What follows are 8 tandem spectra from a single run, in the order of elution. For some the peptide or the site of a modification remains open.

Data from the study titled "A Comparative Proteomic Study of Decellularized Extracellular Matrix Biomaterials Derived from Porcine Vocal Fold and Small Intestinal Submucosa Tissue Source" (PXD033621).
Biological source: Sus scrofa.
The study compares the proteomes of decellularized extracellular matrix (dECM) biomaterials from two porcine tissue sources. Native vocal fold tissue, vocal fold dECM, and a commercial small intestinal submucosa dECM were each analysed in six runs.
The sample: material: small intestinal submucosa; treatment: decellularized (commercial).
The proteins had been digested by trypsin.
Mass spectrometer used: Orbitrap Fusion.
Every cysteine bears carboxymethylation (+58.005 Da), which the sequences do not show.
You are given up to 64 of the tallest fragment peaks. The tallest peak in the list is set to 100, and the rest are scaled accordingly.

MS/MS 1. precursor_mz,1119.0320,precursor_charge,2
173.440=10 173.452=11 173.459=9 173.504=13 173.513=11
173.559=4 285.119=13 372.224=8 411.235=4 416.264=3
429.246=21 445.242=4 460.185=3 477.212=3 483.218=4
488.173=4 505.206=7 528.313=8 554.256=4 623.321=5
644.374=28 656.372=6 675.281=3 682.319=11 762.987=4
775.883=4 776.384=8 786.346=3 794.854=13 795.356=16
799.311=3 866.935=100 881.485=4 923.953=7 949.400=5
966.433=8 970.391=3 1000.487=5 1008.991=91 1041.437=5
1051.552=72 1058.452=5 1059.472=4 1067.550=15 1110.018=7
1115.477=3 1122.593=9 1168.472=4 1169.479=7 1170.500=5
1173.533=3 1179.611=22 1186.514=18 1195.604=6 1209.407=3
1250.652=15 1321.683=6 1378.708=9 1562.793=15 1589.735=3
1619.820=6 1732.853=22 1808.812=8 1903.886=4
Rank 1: GYP[+15.9949]GNP[+15.9949]GP[+15.9949]AGAAGAP[+15.9949]GPQGAVGPAGK
P(correct): 75%
What each peak is: 866.935 y21^2; 1008.991 y24^2; 1051.552 y12; 1179.611 y14; 1732.853 y21; 429.246 y5; 1186.514 b14; 1250.652 y15; 1562.793 y19; 285.119 int. P[+15.9949]GN; 1378.708 y17; 1122.593 y13; 372.224 y4; 1808.812 b21; 528.313 y6; 1169.479 b14-NH3; 923.953 y22^2; 505.206 b5; 1110.018 parent-H2O^2; 656.372 y8; 1619.820 y20; 1321.683 y16; 1041.437 b12-NH3; 1058.452 b12; 1000.487 y24-NH3^2; 881.485 y10; 488.173 b5-NH3; 483.218 int. P[+15.9949]GP[+15.9949]AGA; 970.391 b11-NH3; 477.212 a5; 1115.477 b13

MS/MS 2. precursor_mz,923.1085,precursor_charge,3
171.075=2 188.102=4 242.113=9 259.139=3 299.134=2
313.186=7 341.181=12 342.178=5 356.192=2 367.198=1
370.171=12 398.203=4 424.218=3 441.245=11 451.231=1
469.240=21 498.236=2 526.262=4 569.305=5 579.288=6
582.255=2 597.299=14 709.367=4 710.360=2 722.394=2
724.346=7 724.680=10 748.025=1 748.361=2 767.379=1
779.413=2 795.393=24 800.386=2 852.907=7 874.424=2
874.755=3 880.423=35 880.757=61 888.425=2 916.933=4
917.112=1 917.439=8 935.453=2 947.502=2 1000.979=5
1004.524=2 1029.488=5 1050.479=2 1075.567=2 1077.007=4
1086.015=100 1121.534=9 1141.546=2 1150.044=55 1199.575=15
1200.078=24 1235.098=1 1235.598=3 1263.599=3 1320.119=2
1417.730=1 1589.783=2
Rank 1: unassigned

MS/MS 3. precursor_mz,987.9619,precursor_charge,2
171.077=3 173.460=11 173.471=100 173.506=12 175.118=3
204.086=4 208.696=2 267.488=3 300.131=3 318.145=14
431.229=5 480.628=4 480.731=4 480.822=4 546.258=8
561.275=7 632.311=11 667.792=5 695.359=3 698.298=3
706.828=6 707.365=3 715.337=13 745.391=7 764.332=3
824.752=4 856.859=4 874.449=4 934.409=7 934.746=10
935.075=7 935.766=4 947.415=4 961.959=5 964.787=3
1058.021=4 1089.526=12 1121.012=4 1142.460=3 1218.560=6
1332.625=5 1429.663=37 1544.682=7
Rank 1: VW[+31.9898]LDPNETNEIANANSR
P(correct): 90%
What each peak is: 1429.663 y13; 318.145 b2; 715.337 y13^2; 1089.526 y10; 632.311 y6; 546.258 b4; 1544.682 y14; 561.275 y5; 745.391 y7; 706.828 y13-NH3^2; 1218.560 y11; 1332.625 y12; 431.229 b3; 874.449 y8; 764.332 y14-NH3^2; 300.131 b2-H2O; 175.118 y1

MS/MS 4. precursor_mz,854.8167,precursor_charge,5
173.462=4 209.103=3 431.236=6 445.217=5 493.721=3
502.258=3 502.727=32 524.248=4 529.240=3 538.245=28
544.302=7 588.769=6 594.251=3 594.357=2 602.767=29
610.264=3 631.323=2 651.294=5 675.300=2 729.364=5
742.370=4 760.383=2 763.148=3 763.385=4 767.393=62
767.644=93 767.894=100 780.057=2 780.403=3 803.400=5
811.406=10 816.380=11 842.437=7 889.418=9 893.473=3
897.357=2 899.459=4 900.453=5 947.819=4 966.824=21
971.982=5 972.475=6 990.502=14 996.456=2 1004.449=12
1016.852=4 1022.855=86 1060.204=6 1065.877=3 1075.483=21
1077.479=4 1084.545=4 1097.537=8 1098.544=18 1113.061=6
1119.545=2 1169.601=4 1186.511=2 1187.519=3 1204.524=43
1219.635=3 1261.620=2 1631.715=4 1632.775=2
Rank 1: AHVHVSEEDAEPAGM[+31.9898]LQVLGPKPTLPEGTEDTVKEDAANR
P(correct): 85%
What each peak is: 1022.855 y29^3; 1204.524 b11; 502.727 b9^2; 602.767 b11^2; 538.245 b10^2; 966.824 y27^3; 1075.483 b10; 990.502 y28^3; 1004.449 b9; 816.380 y15^2; 889.418 b8; 544.302 b5; 972.475 y18^2 13C; 1113.061 y21^2; 431.236 y4; 803.400 y7; 445.217 b8^2; 971.982 y18^2; 651.294 b12^2; 1084.545 y20^2; 742.370 y21^3; 947.819 y26^3; 1169.601 y22^2; 209.103 b2; 529.240 y5-NH3; 1187.519 b11-H2O 13C; 493.721 b9-H2O^2; 502.258 y9^2; 1065.877 y30^3; 893.473 y25^3; 780.057 y22^3; 631.323 b6; 1186.511 b11-H2O; 760.383 b7; 675.300 y6

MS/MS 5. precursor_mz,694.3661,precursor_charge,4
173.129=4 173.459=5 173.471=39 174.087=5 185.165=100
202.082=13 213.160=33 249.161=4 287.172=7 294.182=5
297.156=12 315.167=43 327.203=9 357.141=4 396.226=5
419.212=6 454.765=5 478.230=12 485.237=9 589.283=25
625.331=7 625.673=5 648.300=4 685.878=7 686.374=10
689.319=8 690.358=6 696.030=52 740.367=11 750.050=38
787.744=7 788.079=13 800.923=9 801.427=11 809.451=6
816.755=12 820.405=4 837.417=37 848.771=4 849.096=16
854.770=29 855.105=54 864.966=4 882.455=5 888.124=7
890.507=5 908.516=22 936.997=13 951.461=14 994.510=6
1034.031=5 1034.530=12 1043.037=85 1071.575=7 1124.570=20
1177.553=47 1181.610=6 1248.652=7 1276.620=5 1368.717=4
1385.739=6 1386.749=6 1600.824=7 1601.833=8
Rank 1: LVNSLYPDGSKPVKVPENPPSM[+31.9898]VFK
P(correct): 85%
What each peak is: 185.165 a2; 1043.037 y19^2; 855.105 y23^3 13C; 1177.553 y10; 315.167 int. NSL; 750.050 y20^3; 837.417 y7; 213.160 b2; 854.770 y23^3; 589.283 y10^2; 1124.570 y20^2; 951.461 y8; 202.082 int. NS; 936.997 y17^2; 788.079 y21^3 13C; 297.156 int. NSL-H2O; 1034.530 y19-NH3^2; 478.230 int. NSLY; 816.755 y22^3; 801.427 y14^2 13C; 740.367 y6; 800.923 y14^2; 485.237 int. PDGSK; 327.203 b3; 787.744 y21^3; 419.212 y7^2; 994.510 y18^2; 1034.031 y19-H2O^2; 1276.620 y11; 396.226 b4-H2O; 294.182 y2; 174.087 int. NS-CO; 864.966 y15^2; 357.141 int. PDGS

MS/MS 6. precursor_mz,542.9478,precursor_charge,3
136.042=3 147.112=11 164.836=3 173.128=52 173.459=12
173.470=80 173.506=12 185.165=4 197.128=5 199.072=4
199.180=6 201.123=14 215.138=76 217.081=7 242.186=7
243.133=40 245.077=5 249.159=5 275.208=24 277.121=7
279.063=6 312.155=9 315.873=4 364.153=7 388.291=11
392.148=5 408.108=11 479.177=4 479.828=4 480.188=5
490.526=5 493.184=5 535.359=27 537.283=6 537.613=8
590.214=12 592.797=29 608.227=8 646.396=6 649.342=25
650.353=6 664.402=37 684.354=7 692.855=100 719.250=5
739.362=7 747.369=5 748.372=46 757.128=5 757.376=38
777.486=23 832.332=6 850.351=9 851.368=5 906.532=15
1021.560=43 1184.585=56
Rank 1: IESLM[+31.9898]DEIEFLKK
P(correct): 90%
What each peak is: 692.855 y11^2; 215.138 a2; 1184.585 y9; 173.128 int. SL-CO; 748.372 y12-H2O^2; 1021.560 y8; 243.133 b2; 757.376 y12^2; 664.402 y5; 592.797 y9^2; 535.359 y4; 649.342 y10^2; 275.208 y2; 777.486 y6; 906.532 y7; 201.123 int. SL; 408.108 int. M[+31.9898]DE; 388.291 y3; 147.112 y1; 850.351 b7; 312.155 b3-H2O; 364.153 int. SLM[+31.9898]; 277.121 int. LM[+31.9898]; 242.186 int. LK; 217.081 int. ES; 279.063 int. M[+31.9898]D; 646.396 y5-H2O; 832.332 b7-H2O; 245.077 int. DE; 392.148 int. LM[+31.9898]D; 479.177 int. SLM[+31.9898]D; 199.072 int. ES-H2O

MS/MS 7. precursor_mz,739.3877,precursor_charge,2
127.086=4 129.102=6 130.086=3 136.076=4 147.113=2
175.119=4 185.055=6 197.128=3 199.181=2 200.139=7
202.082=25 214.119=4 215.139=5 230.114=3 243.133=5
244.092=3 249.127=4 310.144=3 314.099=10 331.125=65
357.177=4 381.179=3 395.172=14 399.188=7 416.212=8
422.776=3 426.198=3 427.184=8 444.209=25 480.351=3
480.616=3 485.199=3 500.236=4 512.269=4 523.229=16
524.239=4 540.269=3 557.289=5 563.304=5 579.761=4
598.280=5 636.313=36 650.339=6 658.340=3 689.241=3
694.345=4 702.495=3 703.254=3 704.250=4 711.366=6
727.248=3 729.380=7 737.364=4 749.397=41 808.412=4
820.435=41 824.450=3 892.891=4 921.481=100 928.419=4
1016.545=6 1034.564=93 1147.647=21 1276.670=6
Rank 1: SNEILTAIIQGM[+31.9898]R
P(correct): 90%
What each peak is: 921.481 y8; 1034.564 y9; 331.125 b3; 820.435 y7; 749.397 y6; 636.313 y5; 202.082 b2; 444.209 b4; 1147.647 y10; 523.229 y4; 395.172 y3; 314.099 b3-NH3; 427.184 b4-NH3; 416.212 a4; 729.380 b7; 711.366 b7-H2O; 185.055 b2-NH3; 215.139 int. LT; 557.289 b5; 243.133 int. EI; 175.119 y1; 357.177 int. NEI; 426.198 b4-H2O; 824.450 b8-H2O; 244.092 int. NE; 658.340 b6; 540.269 b5-NH3; 197.128 int. LT-H2O

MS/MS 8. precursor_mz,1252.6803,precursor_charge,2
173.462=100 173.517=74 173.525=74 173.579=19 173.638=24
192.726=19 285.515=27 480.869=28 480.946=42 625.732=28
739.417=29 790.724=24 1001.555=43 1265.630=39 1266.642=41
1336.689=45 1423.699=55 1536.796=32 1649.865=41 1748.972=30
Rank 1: LNTSIQVVLLSATM[+31.9898]PTDVLEVTK
P(correct): 40%
What each peak is: 1423.699 y13; 1336.689 y12; 1001.555 y9; 1266.642 y11 13C; 1649.865 y15; 1265.630 y11; 1536.796 y14